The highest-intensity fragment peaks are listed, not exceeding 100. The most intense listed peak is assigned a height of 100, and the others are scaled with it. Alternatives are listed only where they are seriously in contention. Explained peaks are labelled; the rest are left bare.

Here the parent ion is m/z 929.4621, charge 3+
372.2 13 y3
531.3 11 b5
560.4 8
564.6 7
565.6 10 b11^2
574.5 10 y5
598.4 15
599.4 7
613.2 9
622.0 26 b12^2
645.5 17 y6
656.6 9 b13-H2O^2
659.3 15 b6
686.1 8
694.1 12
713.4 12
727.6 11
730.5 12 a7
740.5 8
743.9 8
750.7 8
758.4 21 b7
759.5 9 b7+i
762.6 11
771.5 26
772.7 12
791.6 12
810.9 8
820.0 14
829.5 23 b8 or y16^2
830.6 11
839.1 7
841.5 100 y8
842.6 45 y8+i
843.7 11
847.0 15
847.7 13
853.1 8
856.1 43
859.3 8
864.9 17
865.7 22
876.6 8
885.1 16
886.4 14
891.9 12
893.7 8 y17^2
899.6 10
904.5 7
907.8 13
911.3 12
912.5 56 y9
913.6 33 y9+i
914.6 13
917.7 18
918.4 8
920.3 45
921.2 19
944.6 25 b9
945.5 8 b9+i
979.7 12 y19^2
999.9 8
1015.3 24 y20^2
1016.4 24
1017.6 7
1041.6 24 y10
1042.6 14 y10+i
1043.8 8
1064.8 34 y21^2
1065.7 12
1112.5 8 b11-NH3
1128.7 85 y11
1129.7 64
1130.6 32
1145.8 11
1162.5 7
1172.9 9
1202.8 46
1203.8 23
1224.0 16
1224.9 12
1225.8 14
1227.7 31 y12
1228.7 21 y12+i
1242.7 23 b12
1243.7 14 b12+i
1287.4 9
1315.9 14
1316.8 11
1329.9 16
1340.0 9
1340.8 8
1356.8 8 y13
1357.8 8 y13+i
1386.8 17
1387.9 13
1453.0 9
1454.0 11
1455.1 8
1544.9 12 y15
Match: [+42.0106]-ATDNSKVADGQISTEVSEAPVASDKPK - 99%
PTMs: acetylation on the N-terminus; Matched intensity: 44%; Bond coverage: 17 of 26; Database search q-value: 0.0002; Order not fixed by the main ion series: A1-S5, S13-T14, P20-V21, S23-D24, K25-K27

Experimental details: The sample was prepared from Mus musculus. Peptides were produced with trypsin as the protease. Spectra from LTQ Orbitrap Velos. Fragment masses are of low resolution, good to about 0.5 m/z.